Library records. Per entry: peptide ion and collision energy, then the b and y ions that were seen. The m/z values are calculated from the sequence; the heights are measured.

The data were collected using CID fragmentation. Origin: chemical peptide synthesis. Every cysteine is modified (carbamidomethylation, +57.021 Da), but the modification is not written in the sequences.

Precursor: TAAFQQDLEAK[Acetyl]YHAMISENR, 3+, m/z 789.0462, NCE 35
244.129 8 b3
289.162 4 y2
391.198 9 b4
479.232 6 y8++
505.237 5 y4
519.256 9 b5
560.764 11 y9++
618.321 4 y5
645.817 15 y10++
647.315 9 b6
681.335 35 y11++
745.856 24 y12++
749.361 7 y6
762.342 8 b7
773.370 4 b13++
802.398 17 y13++
808.889 2 b14++
820.398 6 y7
859.912 69 y14++
874.409 2 b15++
875.426 4 b8
923.941 100 y15++
930.951 7 b16++
957.457 8 y8
974.467 1 b17++
987.971 99 y16++
1004.468 5 b9
1038.988 4 b18++
1061.505 78 y17++
1075.505 4 b10
1097.023 65 y18++
1120.520 2 y9
1132.542 1 y19++
1361.663 1 y11

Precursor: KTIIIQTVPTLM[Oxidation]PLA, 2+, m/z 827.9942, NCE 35
300.192 20 y3
447.227 11 y4
456.318 3 b4
560.311 1 y5
569.402 10 b5
661.359 2 y6
678.402 6 b12++
697.461 8 b6
726.928 4 b13++
758.412 100 y7
783.470 18 b14++
798.508 9 b7
857.480 9 y8
897.577 100 b8
958.528 7 y9
994.630 1 b9
1086.586 11 y10
1095.677 4 b10
1199.670 5 y11
1208.761 23 b11
1312.755 1 y12
1355.797 73 b12

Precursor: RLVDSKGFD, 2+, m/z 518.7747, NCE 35
242.648 2 b4++
270.192 2 b2
281.113 11 y2
334.648 1 y6++
338.135 4 y3
350.211 3 b6++
369.261 25 b3
378.722 7 b7++
384.182 1 y7++
440.724 20 y8++
452.256 38 b8++
466.230 6 y4
484.288 100 b4
553.262 59 y5
571.320 13 b5
668.289 4 y6
699.415 52 b6
756.436 14 b7
767.357 1 y7
880.441 6 y8

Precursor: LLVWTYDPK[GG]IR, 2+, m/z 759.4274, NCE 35
227.175 8 b2
288.203 5 y2
326.244 13 b3
371.714 17 y5++
453.246 2 y6++
503.769 4 y7++
512.323 19 b4
530.341 5 y3
596.809 47 y8++
613.371 81 b5
615.830 9 b9++
627.394 100 y4
646.343 62 y9++
672.372 7 b10++
702.885 23 y10++
742.421 76 y5
776.434 6 b6
891.461 31 b7
905.484 85 y6
988.514 3 b8
1006.532 68 y7
1192.611 50 y8
1230.652 2 b9
1291.679 7 y9
1343.736 7 b10

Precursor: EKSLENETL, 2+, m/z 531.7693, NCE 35
229.634 2 b4++
233.150 48 y2
345.177 8 b3
351.177 1 b6++
362.192 16 y3
415.698 10 b7++
458.261 2 b4
466.222 100 b8++
467.248 55 y8++
476.235 2 y4
587.304 2 b5
701.346 44 b6
718.362 2 y6
830.389 73 b7
931.437 45 b8
933.489 2 y8